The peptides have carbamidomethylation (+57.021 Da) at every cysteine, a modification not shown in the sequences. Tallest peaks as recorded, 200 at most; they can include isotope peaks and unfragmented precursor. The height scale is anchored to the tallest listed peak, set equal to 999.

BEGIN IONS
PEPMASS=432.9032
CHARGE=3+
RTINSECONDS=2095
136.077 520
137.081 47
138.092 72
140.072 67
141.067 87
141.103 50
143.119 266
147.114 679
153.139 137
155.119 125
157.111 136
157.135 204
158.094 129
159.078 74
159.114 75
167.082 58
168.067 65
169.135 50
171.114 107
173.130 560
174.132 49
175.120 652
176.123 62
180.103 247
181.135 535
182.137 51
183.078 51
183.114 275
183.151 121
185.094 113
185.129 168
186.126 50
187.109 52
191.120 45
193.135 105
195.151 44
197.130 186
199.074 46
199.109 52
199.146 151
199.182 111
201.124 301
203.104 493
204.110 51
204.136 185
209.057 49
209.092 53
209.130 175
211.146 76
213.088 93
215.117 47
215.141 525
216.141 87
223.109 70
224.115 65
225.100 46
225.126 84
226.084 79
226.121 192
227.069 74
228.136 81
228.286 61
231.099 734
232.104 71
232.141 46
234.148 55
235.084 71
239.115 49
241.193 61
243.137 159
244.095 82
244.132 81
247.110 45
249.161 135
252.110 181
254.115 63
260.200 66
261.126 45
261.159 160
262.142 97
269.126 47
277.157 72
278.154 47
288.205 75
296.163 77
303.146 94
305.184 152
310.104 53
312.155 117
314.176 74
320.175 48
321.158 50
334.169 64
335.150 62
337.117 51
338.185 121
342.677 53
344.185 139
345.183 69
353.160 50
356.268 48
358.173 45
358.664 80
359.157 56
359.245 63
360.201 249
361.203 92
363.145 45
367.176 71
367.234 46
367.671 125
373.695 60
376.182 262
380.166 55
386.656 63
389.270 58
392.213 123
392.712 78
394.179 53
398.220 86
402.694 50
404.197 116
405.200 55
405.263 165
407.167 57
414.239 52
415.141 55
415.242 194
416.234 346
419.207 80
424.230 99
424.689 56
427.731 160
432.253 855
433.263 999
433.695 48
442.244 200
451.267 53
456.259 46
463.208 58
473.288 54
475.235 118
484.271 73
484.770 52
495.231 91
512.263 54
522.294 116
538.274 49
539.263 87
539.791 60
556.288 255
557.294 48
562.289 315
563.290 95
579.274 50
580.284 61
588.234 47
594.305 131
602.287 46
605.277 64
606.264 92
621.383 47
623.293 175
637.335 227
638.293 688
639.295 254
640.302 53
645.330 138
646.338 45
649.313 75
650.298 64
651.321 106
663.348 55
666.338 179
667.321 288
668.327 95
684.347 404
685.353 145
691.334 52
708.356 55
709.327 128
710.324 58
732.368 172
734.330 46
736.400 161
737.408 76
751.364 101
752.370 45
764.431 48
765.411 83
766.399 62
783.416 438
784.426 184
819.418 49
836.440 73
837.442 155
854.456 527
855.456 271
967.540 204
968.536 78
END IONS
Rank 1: VTELAVQNHTGK (99%)
Chemical formula: C55H93N17O19
Calculated monoisotopic mass: 1295.6834 Da
Bond coverage: 10 of 11
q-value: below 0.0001
Residues whose order the peaks leave open: V1-T2
Peak annotations:
- y_1, 147.114
- a_2, 173.130
- a_2 13C, 174.132
- b_2-H2O, 183.114
- y_2-H2O, 186.126
- y_2-NH3, 187.109
- b_2, 201.124
- y_2, 204.136
- y_3, 305.184
- b_3-H2O, 312.155
- internal NHT-H2O, 335.150
- y_6^2, 342.677
- internal TEL, 344.185
- internal NHT, 353.160
- y_7^2, 392.213
- y_7^2 13C, 392.712
- y_4-H2O, 424.230
- y_8^2, 427.731
- y_4, 442.244
- y_9^2, 484.271
- y_9^2 13C, 484.770
- y_5-H2O, 538.274
- y_5-NH3, 539.263
- y_10-H2O^2, 539.791
- y_5, 556.288
- y_5 13C, 557.294
- y_6-H2O, 666.338
- y_6-NH3, 667.321
- y_6-NH3 13C, 668.327
- y_6, 684.347
- y_6 13C, 685.353
- y_7-H2O, 765.411
- y_7, 783.416
- y_7 13C, 784.426
- y_8-H2O, 836.440
- y_8, 854.456
- y_8 13C, 855.456
- y_9, 967.540
- y_9 13C, 968.536

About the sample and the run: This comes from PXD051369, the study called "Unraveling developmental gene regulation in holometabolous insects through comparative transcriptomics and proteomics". Biological source: Bombyx mori. Conditions of this sample: material: whole animal; time: egg, freshly laid (white); stage: egg. Protein digestion was performed with trypsin. Fragment spectra were generated by HCD and measured on Orbitrap Exploris 480.